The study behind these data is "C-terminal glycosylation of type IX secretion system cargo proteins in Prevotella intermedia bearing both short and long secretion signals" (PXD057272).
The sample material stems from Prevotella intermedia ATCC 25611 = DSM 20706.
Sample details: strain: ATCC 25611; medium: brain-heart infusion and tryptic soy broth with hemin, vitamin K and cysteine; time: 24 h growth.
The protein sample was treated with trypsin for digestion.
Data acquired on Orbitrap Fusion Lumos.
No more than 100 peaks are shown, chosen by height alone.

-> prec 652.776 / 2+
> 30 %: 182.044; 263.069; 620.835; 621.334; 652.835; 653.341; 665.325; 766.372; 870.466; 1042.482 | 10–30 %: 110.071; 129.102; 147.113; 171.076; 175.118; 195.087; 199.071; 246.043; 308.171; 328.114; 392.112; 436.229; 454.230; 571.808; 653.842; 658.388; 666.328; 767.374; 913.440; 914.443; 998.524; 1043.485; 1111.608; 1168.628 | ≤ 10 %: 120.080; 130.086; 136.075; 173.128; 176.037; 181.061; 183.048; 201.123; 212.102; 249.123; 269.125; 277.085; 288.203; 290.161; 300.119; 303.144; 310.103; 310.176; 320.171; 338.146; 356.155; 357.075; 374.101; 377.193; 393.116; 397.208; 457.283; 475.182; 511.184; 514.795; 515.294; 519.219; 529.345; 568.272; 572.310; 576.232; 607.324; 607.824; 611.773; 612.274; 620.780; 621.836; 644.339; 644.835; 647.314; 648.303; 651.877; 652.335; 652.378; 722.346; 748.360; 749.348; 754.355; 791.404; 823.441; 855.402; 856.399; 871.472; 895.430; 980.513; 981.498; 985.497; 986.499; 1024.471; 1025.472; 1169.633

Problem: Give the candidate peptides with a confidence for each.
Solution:
1) DM[Oxidation]EFTPNGSYK: 0.99

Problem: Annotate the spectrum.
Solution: imm F = 120.080; y1-H2O = 129.102; y1-NH3 = 130.086; imm Y = 136.075; y1 = 147.113; b2-CH4SO = 199.071; b2 = 263.069; int. PNG = 269.125; y2 = 310.176; b3-CH4SO = 328.114; int. PNGS = 356.155; b3-H2O = 374.101; b3 = 392.112; b3 isotope = 393.116; y3 = 397.208; y4 = 454.230; b4-CH4SO = 475.182; int. PNGSY = 519.219; y5 = 568.272; b5-CH4SO = 576.232; parent-CH4SO^2+ = 620.780; y6-H2O = 647.314; y6-NH3 = 648.303; y6 = 665.325; y6 isotope = 666.328; y7-H2O = 748.360; y7-NH3 = 749.348; y7 = 766.372; y7 isotope = 767.374; y8-H2O = 895.430; y8 = 913.440; y8 isotope = 914.443; y9-H2O = 1024.471; y9-H2O isotope = 1025.472; y9 = 1042.482; y9 isotope = 1043.485
Likely co-fragmented peptide: HGIQPDEQLIR (2+), giving y1 = 175.118; b2 = 195.087; y2 = 288.203; b3 = 308.171; b4 = 436.229; y4 = 529.345; y5 = 658.388; y7 = 870.466; y8 = 998.524; y9 = 1111.608; y10 = 1168.628